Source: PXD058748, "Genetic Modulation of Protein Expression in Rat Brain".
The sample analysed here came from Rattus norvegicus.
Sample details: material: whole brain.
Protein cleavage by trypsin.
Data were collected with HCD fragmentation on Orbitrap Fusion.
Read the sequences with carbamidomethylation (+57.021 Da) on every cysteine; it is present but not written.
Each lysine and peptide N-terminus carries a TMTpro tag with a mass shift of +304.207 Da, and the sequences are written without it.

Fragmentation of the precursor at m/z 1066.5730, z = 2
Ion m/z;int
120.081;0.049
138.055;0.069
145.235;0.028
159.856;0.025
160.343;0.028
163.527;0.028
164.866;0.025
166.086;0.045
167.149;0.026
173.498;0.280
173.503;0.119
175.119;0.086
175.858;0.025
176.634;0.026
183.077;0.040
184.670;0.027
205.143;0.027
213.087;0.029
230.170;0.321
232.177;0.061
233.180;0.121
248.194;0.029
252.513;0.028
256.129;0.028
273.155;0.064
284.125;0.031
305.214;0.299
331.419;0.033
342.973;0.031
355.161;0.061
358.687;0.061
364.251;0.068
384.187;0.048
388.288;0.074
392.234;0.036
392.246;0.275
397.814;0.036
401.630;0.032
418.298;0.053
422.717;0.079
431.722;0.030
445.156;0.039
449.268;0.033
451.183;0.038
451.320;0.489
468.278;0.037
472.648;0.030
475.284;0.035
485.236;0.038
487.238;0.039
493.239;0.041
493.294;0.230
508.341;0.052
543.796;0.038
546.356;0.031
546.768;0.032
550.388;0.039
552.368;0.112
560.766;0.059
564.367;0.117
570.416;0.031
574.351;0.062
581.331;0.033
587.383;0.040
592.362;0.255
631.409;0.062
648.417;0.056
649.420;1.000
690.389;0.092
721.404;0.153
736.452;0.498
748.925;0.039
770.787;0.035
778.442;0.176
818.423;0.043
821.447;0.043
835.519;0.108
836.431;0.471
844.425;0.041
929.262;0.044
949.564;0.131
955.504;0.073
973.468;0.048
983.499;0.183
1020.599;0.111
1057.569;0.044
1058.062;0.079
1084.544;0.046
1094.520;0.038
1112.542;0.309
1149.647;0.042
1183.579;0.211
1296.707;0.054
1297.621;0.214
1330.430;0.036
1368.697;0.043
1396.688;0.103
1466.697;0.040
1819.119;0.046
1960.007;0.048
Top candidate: STVEDFEANVSPTK - 0.99
Intensity explained: 63%; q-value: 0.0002; Precursor neutral mass: 2131.131 Da; Residues whose order the peaks leave open: none
Fragment ions: y1 (451.320), y2 (552.368), y3 (649.420), y4 (736.452), y5 (835.519), y6 (949.564), y7 (1020.599), y8 (1149.647), y9 (1296.707), b1 (392.246), b2 (493.294), b3 (592.362), b4 (721.404), b5 (836.431), b6 (983.499), b7 (1112.542), b8 (1183.579), b9 (1297.621), b10 (1396.688), y3-H2O (631.409), b2-H2O (475.284), b3-H2O (574.351), b5-H2O (818.423), b11-NH3 (1466.697), a1 (364.251), a3 (564.367), a6 (955.504), a7 (1084.544), a10 (1368.697), parent-H2O++ (1057.569), parent-NH3++ (1058.062), immonium F (120.081), intact tag (305.214)